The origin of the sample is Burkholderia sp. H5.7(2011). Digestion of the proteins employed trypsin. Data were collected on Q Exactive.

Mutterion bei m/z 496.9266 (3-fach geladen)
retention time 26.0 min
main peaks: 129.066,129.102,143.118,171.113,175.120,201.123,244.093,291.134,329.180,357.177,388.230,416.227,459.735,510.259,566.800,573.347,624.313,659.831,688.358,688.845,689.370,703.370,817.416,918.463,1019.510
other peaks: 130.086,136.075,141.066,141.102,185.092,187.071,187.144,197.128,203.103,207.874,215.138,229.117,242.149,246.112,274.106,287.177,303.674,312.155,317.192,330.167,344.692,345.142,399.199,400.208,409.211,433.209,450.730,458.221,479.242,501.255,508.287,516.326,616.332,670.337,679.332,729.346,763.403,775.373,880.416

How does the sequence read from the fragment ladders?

The neutral mass is 1487.758 Da for the 3+ precursor at m/z 496.9266.

Reading from the C-terminal end, the y series starts at water plus a proton (19.018):
y1 175.120: +156.102 = R
y3 317.192: +142.072 = a gap consistent with A + A
y4 388.230: +71.038 = A
y5 516.326: +128.096 = K
y6 573.347: +57.021 = G
y8 817.416: +244.069 = tentatively D + E, or M(+15.99) + P, order unknown
y9 918.463: +101.047 = T
y10 1019.510: +101.047 = T
Going from the last y ion to the whole peptide (MH+): 469.26 = an unassigned stretch

For the b series, read from the N-terminus and start from a proton (1.007):
b2 171.113: +170.106 = tentatively A + V, or G + L/I, order unknown
b3 242.149: +71.036 = A
b4 357.177: +115.028 = D

Between the cleavages of b 357.177 and y 1019.510, by the precursor mass: 113.09 = L/I

Putting the steps together: <170.106>ADLTT<244.069>GKA<142.072>R. This is not a full sequence. L stands for leucine or isoleucine, which have the same mass.

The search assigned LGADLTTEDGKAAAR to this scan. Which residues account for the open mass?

170.106 Da is LG, whose residues add up to 170.106.
244.069 Da is ED, whose residues add up to 244.070.
142.072 Da is AA, whose residues add up to 142.074.
Peptide mass: 1487.758 Da (calculated).

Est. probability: 99%
Marked peaks: 918.46: y9, 171.11: b2, 510.26: y10^2+, 1019.51: y10, 573.35: y6, 817.42: y8, 244.09: int(GAD), 388.23: y4, 459.74: y9^2+, 566.80: y11^2+, 624.31: y12^2+, 201.12: int(DL-CO), 143.12: a2, 659.83: y13^2+, 175.12: y1, 357.18: b4, 329.18: a4, 129.07: int(GA), 203.10: int(TT), 215.14: int(LT), 197.13: int(LT-H2O), 317.19: y3, 679.33: y14-H2O^2+, 185.09: int(TT-H2O), 344.69: y7^2+, 242.15: b3, 501.26: y10-H2O^2+, 229.12: int(DL), 312.16: int(DLT-H2O), 287.18: y6^2+, 450.73: y9-H2O^2+, 187.14: int(LT-CO), 409.21: y8^2+, 516.33: y5, 187.07: int(AD), 330.17: int(DLT), 400.21: y8-H2O^2+